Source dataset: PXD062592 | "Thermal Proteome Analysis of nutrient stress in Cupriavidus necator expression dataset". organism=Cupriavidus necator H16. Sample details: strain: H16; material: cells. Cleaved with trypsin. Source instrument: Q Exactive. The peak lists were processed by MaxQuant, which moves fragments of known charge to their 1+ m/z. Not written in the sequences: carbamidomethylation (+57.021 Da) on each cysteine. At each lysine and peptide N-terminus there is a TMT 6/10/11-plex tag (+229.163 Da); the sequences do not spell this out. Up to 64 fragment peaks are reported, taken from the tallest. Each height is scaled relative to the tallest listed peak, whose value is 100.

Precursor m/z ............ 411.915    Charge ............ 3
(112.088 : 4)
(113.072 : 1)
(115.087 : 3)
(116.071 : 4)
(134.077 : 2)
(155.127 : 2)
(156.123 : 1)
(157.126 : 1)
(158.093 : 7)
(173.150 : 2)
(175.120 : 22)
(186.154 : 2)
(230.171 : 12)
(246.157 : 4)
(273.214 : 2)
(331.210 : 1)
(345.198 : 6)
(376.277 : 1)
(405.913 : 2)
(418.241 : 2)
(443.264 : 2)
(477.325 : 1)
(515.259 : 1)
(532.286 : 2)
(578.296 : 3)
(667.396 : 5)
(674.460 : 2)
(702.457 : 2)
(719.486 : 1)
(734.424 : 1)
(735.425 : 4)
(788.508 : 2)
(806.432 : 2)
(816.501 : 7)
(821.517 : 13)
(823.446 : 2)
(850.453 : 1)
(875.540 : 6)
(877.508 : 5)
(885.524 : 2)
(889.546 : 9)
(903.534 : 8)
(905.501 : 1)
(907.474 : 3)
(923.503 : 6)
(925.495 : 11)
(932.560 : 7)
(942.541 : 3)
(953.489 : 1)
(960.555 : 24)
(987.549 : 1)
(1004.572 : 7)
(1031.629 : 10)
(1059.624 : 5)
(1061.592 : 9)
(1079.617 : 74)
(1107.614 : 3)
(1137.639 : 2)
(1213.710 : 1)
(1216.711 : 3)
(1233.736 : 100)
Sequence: DKNSGVR
How sure: 99%
PTMs: only the fixed ones
Calculated monoisotopic mass: 1232.7243 Da
Cleavages seen: 6 of 6
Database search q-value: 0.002
From protein: Citrate synthase (cisY, Q0K8G2)
Species: Cupriavidus necator
Precursor neutral mass: 1232.723 Da
Peak identities:
mz,ion
1233.736,precursor
960.555,b5
175.120,y1
230.171,cleaved tag
1031.629,a6
889.546,y6
903.534,b4
932.560,a5
158.093,y1-NH3
816.501,b3
345.198,b1
875.540,a4
1059.624,b6
112.088,R-NH3 immonium
942.541,b5-H2O
702.457,b2
885.524,b4-H2O
405.913,precursor-H2O³⁺
788.508,a3
418.241,y4
532.286,y5
443.264,b4-H2O²⁺
674.460,a2
331.210,y3
515.259,y5-NH3